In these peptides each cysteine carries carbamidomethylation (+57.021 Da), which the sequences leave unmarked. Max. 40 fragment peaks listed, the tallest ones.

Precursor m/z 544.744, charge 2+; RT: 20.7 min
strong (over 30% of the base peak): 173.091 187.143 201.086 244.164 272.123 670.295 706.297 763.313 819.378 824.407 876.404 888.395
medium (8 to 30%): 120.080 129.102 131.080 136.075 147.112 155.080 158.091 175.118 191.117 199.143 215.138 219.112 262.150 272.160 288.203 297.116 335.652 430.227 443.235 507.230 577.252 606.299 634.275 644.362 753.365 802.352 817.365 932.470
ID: AEAFYQM(ox)GR 0.99
Calculated monoisotopic mass: 1087.4757 Da
Share of listed intensity explained: 43%
Backbone bonds with an ion: 5 of 8
Protein's organism: Caenorhabditis elegans
Residues the ladder does not order: A1-E2, Q6-G8
Identified fragments:
| m/z | ion |
|---|---|
| 175.12 | y1 |
| 507.23 | y4 |
| 670.30 | y5 |
| 335.65 | y5^2 |
| 817.37 | y6 |
| 888.40 | y7 |
| 201.09 | b2 |
| 272.12 | b3 |
| 158.09 | y1-17 |
| 443.24 | y4-64 |
| 606.30 | y5-64 |
| 753.37 | y6-64 |
| 824.41 | y7-64 |
| 173.09 | a2 |
| 120.08 | F immonium |
| 136.08 | Y immonium |

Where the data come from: The sample analysed here came from Caenorhabditis elegans. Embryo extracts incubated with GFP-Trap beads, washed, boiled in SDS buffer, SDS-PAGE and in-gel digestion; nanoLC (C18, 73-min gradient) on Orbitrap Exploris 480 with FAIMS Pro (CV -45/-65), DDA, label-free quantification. Recorded for this sample: material: embryos; treatment: heat stress (26 °C); extract: GFP-Trap immunoprecipitation. Protease for the digest: trypsin. Instrument: Orbitrap Exploris 480, HCD.